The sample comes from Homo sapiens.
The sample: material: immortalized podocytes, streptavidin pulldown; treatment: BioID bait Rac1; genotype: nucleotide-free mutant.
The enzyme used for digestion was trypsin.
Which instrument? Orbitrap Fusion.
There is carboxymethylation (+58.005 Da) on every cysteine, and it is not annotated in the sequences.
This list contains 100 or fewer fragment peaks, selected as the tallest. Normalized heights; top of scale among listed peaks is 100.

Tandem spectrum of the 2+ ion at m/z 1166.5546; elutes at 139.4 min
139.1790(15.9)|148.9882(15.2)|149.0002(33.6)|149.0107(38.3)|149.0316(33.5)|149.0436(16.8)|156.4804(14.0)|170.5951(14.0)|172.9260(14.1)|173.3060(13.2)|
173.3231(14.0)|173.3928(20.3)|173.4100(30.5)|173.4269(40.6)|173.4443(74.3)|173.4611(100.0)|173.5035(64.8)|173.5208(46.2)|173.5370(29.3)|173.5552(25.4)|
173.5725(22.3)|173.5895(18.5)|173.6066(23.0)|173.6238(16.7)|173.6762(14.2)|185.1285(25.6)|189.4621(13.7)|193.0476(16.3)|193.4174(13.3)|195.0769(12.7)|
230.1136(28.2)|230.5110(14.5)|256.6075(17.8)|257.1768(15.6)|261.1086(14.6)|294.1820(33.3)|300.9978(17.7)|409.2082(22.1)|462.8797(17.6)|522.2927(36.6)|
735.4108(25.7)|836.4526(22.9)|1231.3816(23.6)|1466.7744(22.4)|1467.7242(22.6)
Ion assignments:
294.1820 y2 +FK
409.2082 y3 +D
522.2927 y4 +L
735.4108 y6 +NV
836.4526 y7 +T
185.1285 b2 +AL
Top candidate: ALTQACGYSEAETLTNVLDFK (90%)
Chemical formula: C101H158N24O37S
Theoretical neutral mass: 2331.0940 Da
Share of listed intensity explained: 14%
Bonds covered: 6 of 20
Protein match: Disco-interacting protein 2 homolog A (DIP2A, Q14689)
Location: 538-558
Species: Homo sapiens
Precursor neutral mass: 2331.095 Da
Order not shown by the fragments: A1-L2, T3-L14, N16-V17, F20-K21